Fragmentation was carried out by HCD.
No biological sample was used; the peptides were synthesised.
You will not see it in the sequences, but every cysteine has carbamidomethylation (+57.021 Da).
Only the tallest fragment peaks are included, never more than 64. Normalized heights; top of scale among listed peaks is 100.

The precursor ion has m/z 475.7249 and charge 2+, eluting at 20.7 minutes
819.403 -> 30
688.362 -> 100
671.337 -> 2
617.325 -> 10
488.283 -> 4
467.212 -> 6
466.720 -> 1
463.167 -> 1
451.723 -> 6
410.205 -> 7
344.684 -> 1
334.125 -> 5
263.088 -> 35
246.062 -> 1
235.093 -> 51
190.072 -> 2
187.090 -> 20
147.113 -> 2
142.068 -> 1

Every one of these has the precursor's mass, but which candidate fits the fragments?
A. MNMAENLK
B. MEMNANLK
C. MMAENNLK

C. In terms of matched b and y ions, the counts are 3 for A, 3 for B and 10 for C.

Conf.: 99%
Ions assigned: {"147.113": "y1", "235.093": "a2", "263.088": "b2", "334.125": "b3", "344.684": "y6++", "410.205": "y7++", "463.167": "b4", "466.720": "precursor-H2O++", "467.212": "precursor-NH3++", "488.283": "y4", "617.325": "y5", "671.337": "y6-NH3", "688.362": "y6", "819.403": "y7"}